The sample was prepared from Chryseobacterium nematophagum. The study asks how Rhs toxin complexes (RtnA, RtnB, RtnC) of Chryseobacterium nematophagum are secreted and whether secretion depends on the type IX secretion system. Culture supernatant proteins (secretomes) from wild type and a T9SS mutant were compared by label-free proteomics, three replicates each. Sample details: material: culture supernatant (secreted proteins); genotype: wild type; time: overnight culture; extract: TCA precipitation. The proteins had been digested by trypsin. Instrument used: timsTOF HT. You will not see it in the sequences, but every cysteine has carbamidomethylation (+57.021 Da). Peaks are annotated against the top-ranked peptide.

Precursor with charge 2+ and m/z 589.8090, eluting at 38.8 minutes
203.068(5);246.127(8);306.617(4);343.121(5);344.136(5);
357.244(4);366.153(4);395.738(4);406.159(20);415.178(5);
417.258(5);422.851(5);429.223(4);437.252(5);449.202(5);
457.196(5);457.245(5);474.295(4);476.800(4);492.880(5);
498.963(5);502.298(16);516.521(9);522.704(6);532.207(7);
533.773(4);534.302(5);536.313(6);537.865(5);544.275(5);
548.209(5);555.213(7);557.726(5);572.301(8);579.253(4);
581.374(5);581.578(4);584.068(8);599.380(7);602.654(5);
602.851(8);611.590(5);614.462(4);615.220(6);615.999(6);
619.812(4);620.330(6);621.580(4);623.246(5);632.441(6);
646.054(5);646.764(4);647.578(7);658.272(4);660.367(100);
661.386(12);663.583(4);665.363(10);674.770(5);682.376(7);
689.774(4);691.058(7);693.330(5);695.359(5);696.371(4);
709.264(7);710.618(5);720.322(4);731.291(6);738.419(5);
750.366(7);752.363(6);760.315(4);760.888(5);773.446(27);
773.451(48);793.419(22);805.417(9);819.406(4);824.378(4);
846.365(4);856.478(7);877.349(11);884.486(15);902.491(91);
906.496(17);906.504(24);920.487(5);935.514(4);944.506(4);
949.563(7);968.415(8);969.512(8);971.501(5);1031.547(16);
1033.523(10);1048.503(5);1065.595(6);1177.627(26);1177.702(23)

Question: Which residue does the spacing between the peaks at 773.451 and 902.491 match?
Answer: Gap of 129.040 observed, consistent with residue mass 129.043 for glutamine (Q) with deamidation.

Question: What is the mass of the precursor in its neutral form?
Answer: The expression (m/z − 1.00728) × 2 evaluates to 1177.603 Da.

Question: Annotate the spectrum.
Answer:
y4 502.298
y6 660.367
y7 773.451
y8 902.491
y9 1031.547
b3 406.159
y5-NH3 572.301
y8-H2O 884.486

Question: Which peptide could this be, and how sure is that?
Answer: FEQ[Deamidated]LASDLVR
Estimated confidence: 99%
Alternatives: nothing close

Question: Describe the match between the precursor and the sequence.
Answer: Since the calculated m/z is 589.8062, the error works out to +4.7 ppm.

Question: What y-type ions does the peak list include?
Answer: y4, y6, y7, y8 and y9.

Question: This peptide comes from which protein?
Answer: Chaperone protein DnaK (dnaK, A0A3M7LBM4), residues 299 to 308.